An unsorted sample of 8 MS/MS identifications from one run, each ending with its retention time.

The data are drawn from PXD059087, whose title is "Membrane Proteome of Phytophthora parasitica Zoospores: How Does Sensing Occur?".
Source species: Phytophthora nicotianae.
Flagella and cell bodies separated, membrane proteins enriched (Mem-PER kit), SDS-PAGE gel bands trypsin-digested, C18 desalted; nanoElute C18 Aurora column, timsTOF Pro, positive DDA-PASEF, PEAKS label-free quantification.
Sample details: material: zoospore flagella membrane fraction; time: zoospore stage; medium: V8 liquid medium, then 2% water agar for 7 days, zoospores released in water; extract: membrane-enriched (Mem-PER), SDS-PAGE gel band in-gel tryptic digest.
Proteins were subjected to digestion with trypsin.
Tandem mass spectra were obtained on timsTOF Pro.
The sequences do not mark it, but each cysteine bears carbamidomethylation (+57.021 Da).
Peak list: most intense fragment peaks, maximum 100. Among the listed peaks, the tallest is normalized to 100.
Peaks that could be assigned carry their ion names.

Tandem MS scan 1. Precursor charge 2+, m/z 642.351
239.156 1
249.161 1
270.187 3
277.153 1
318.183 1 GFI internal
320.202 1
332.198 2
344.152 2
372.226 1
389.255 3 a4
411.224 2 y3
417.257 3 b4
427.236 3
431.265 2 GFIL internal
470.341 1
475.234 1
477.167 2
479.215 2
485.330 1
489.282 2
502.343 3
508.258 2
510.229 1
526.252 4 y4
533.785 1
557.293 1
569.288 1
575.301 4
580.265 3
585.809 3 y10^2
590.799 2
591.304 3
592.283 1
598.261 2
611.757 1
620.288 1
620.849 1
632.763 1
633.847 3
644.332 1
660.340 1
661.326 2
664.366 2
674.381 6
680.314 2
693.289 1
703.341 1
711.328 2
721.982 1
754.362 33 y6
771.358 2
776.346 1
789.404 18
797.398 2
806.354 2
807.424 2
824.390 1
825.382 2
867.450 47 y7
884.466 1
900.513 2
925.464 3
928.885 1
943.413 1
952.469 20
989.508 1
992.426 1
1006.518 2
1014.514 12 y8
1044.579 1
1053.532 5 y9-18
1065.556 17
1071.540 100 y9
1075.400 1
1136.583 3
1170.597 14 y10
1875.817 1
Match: LVGFILDDYTK, secure, 99%
Recorded at 34.1 min

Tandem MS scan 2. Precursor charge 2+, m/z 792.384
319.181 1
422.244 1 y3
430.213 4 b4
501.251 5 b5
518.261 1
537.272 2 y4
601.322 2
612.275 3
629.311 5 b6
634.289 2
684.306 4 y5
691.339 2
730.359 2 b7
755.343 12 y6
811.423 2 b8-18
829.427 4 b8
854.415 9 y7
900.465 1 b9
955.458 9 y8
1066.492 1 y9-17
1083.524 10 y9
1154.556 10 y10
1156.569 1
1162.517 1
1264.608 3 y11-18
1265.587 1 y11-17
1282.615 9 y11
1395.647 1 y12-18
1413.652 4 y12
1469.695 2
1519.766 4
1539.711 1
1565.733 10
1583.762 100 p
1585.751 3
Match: LGMQAQTVAM[Oxidation]DFQK, secure, 99%
Recorded at 24.4 min

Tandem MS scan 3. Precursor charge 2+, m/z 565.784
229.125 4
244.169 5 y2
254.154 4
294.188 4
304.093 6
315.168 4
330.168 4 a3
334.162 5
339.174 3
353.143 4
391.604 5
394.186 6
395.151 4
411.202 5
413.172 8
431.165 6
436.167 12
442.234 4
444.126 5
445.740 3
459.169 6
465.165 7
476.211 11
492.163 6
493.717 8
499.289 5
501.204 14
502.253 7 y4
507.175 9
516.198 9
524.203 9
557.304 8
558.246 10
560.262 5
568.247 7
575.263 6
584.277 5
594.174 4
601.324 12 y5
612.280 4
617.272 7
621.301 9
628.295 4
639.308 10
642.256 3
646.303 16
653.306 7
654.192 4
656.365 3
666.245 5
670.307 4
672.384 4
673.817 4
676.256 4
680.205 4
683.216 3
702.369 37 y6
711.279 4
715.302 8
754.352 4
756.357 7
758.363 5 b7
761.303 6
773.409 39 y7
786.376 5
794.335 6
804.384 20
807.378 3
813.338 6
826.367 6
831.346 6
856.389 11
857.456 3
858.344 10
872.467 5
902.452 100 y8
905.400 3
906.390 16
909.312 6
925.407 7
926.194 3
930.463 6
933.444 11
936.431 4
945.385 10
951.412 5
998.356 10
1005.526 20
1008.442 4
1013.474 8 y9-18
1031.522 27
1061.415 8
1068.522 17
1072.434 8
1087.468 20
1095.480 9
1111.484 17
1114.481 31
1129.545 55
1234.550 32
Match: VEEATVEEPK, secure, 99%
Recorded at 5.2 min

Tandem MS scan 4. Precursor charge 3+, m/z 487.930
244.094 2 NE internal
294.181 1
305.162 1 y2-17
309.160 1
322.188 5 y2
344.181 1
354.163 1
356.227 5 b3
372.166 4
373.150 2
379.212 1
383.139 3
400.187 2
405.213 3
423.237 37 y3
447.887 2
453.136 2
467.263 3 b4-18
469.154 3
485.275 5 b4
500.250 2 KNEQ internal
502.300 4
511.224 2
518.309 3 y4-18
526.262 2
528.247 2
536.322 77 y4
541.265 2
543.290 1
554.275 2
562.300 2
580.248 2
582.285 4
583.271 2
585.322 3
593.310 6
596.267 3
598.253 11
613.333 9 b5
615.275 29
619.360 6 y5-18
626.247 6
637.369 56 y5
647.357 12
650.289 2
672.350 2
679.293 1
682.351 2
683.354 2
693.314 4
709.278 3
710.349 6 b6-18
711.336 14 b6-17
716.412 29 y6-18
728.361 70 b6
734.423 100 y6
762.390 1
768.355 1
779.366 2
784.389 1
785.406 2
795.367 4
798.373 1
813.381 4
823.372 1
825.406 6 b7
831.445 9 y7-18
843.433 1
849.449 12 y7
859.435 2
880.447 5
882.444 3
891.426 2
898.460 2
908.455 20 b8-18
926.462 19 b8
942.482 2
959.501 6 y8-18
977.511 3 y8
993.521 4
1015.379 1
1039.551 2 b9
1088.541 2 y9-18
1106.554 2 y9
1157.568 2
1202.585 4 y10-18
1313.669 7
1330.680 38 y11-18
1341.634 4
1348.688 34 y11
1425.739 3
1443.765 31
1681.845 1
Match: IKNEQDPTLTFR, secure, 99%
Recorded at 15.8 min

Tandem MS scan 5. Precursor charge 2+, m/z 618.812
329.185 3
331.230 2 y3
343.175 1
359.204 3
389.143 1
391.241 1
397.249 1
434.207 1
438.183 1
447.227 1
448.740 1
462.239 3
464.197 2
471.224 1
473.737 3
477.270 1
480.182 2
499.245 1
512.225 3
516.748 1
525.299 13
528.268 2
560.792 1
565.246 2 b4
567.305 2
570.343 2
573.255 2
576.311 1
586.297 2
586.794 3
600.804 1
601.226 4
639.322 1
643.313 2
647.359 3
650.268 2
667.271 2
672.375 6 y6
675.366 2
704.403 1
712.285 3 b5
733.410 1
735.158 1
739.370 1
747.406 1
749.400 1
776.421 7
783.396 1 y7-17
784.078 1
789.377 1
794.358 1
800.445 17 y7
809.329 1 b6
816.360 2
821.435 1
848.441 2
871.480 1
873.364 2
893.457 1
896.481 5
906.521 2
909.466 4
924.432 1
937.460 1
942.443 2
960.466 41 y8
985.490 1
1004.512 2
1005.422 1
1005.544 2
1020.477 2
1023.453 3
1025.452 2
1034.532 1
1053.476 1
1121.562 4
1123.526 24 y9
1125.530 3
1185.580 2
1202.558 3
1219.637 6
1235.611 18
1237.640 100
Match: LYCQM[Oxidation]PPIAK, secure, 99%
Recorded at 14.2 min

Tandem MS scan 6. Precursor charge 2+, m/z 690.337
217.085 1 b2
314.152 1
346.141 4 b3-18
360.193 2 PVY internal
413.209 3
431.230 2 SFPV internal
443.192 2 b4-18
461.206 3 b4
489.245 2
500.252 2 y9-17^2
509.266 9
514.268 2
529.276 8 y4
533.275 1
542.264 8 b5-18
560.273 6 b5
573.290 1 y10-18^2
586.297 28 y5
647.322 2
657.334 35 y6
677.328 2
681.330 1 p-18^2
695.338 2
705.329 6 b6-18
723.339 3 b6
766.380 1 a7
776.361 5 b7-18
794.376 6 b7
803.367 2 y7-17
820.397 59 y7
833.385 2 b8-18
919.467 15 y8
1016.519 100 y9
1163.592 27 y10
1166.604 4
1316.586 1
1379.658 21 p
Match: ESFPVYAGPEQR, secure, 99%
Recorded at 22.2 min

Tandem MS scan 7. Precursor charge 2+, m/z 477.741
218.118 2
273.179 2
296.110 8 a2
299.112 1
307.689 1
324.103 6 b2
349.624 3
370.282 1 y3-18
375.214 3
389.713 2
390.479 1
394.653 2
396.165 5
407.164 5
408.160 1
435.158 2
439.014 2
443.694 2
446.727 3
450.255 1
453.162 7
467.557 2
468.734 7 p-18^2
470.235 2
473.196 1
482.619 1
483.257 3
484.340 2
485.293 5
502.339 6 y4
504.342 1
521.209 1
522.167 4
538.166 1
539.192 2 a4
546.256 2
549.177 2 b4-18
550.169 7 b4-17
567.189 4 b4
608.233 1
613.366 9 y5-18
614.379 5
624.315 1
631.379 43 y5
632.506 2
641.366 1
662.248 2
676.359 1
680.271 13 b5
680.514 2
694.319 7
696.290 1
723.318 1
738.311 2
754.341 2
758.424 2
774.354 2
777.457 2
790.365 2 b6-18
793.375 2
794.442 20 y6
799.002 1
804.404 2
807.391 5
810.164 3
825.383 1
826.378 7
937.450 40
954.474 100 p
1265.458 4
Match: CYENIKK, secure, 99%
Recorded at 1.9 min

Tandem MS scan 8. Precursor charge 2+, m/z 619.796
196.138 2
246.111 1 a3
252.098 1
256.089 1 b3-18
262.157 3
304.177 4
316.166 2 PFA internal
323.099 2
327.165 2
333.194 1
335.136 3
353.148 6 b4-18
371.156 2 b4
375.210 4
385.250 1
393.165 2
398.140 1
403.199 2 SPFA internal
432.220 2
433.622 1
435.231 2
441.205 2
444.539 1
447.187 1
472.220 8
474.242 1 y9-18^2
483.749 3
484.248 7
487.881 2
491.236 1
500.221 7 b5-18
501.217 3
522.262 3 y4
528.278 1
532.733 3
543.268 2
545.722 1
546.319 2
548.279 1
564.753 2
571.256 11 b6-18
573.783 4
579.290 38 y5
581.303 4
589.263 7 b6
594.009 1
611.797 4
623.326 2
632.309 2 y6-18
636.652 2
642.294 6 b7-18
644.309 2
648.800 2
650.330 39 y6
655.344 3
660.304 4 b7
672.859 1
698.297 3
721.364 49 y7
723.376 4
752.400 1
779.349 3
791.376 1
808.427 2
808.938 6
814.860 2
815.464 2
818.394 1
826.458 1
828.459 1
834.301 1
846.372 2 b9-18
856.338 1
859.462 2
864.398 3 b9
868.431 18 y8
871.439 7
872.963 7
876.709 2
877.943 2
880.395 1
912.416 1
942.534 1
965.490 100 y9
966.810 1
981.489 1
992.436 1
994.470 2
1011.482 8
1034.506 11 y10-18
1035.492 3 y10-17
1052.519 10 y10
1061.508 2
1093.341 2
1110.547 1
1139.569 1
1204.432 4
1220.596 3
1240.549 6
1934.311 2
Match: EGSPFAAGFAER, secure, 99%
Recorded at 24.5 min